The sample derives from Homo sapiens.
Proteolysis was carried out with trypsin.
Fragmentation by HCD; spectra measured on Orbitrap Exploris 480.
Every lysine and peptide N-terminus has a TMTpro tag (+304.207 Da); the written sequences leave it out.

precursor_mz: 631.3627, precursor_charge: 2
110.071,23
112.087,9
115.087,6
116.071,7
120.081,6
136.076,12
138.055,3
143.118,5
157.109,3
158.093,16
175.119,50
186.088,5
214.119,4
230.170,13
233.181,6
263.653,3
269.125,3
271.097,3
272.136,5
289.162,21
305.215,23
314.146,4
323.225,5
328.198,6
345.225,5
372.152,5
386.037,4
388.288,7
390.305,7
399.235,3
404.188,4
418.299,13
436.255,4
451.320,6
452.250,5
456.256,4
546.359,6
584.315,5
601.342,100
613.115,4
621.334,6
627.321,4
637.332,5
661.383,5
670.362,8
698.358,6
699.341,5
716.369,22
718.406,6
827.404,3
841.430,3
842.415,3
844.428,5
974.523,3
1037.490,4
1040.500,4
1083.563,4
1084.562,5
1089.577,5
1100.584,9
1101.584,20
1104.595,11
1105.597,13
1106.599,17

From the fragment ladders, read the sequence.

The precursor ion at m/z 631.3627 carries charge 2+, so its neutral mass is 1260.711 Da.

y ladder from the C-terminus, baseline water + proton = 19.018:
y1 175.119: +156.101 = R
y3 345.225: +170.106 = a gap that fits A + V, or G + L/I (order open)
y ion 601.342: +256.117 = possibly Q + Q
y ion 716.369: +115.027 = possibly D
y ion 844.428: +128.059 = Q
Gap from the last y ion to MH+: 417.29 = L/I with the terminal +304.21

The b-ion series, read from the N-terminus, with a start of 1.007 (one proton):
b1 418.299: +417.292 = L/I with the terminal +304.21
b2 546.359: +128.060 = Q
b3 661.383: +115.024 = possibly D
b4 718.406: +57.023 = G
b ion 974.523: +256.117 = possibly Q + Q
MH+ - H2O - last b ion: 269.18 = a gap that fits L/I + R (order open)

Given the precursor mass, the b ion at 718.406 and the y ion at 345.225 break bonds that are 199.09 apart: a gap that fits A + Q (order open)
Given the precursor mass, the b ion at 974.523 and the y ion at 345.225 break bonds that are 57.02 apart: G
Given the precursor mass, the b ion at 974.523 and the y ion at 175.119 break bonds that are 113.08 apart: L/I

Together the steps give LQ[115.024]G[199.09]GLR, with each open stretch written as its mass. L = Leu or Ile.

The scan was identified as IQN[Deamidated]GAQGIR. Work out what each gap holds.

115.024 Da is N[Deamidated], whose residues add up to 115.027.
199.09 Da is AQ, whose residues add up to 199.096.
Whole peptide: calculated 1260.711 Da, measured 1260.711.

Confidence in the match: very high, 99%
Peaks accounted for:
imm(R-NH3) 112.087
y1-H2O 157.109
y1-NH3 158.093
y1 175.119
int QG 186.088
cleaved tag 305.215
int GAQG 314.146
y3-NH3 328.198
y3 345.225
int QN[Deamidated]GA 372.152
a1 390.305
b1 418.299
y4-NH3 456.256
b2 546.359
y6-NH3 584.315
y6 601.342
b3 661.383
y7-NH3 699.341
y7 716.369
b4 718.406
y8-NH3 827.404
y8 844.428
b7 974.523